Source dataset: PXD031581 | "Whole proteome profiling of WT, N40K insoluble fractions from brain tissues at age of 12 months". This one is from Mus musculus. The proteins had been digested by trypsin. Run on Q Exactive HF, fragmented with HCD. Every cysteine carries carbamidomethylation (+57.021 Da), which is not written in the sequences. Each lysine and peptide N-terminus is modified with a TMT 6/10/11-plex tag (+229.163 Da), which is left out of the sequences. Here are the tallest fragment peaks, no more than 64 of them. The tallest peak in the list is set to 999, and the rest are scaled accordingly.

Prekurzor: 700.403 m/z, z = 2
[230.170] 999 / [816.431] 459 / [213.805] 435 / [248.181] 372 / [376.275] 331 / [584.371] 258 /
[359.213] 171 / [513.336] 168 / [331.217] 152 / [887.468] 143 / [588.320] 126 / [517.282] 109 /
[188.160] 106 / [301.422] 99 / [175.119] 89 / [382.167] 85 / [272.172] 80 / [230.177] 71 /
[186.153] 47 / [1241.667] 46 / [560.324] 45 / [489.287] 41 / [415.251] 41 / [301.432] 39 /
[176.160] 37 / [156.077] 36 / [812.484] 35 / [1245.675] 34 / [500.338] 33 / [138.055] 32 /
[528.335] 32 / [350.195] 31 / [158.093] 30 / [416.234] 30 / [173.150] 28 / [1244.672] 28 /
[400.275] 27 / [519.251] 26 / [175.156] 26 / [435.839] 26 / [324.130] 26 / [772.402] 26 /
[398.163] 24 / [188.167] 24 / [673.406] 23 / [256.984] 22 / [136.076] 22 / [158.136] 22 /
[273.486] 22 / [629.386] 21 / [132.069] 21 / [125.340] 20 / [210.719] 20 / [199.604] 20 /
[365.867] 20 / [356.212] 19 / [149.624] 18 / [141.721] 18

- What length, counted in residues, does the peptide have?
  Length: 9 residues.

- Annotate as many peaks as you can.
  - y1, 376.275
- y2, 513.336
- y3, 584.371
- y5, 812.484
- b1, 359.213
- b2, 416.234
- b3, 517.282
- b4, 588.320
- b6, 816.431
- b7, 887.468
- a1, 331.217
- a3, 489.287
- a4, 560.324
- int DAH, 324.130
- cleaved tag, 230.170

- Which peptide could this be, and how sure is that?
  EGTALDAHK (0.99)

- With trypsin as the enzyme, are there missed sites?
  No missed cleavages.

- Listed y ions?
  y1, y2, y3 and y5.

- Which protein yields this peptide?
  Ephexin-1 (Ngef, Q8CHT1), residues 437 to 445.